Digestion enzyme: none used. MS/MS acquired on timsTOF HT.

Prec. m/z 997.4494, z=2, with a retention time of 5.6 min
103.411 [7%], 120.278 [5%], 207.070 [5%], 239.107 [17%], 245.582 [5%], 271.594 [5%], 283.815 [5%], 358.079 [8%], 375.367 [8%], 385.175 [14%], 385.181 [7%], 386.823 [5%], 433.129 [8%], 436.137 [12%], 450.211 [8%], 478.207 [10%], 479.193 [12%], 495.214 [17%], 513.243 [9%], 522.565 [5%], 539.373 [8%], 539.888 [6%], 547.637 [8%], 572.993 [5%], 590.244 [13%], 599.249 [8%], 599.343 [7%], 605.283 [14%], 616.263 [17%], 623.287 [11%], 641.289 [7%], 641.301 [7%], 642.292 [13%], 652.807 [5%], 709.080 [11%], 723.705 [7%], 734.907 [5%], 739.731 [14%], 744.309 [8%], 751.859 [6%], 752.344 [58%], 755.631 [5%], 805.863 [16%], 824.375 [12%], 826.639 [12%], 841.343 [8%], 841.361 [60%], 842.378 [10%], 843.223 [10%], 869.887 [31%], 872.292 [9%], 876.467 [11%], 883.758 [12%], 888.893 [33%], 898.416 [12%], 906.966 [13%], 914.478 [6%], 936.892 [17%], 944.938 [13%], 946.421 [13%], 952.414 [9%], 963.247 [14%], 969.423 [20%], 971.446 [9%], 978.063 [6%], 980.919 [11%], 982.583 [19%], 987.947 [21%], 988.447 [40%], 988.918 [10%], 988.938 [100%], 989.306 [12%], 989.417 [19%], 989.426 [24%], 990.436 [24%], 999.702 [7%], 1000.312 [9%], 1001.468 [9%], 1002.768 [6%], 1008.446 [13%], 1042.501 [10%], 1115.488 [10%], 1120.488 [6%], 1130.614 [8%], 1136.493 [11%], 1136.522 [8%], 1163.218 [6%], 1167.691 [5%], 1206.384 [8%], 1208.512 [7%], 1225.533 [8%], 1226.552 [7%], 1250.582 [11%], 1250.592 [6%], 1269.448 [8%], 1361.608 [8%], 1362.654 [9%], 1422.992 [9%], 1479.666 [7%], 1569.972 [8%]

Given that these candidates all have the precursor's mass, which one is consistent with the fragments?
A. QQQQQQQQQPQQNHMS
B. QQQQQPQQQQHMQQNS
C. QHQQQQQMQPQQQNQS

Which one? A, QQQQQQQQQPQQNHMS.

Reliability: near certain
Annotated peaks:
744.309,y6
841.361,y7 +P
969.423,y8 +Q
1225.533,y10 +QQ
385.181,b3 +QQQ
513.243,b4 +Q
641.301,b5 +Q
1250.592,b10
944.938,b15++
1208.512,y10-NH3
623.287,b5-H2O
752.344,b6-NH3
1008.446,b8-NH3
1136.522,b9-NH3
1361.608,b11-NH3
988.447,precursor-H2O++
988.938,precursor-NH3++
605.283,PQQNH internal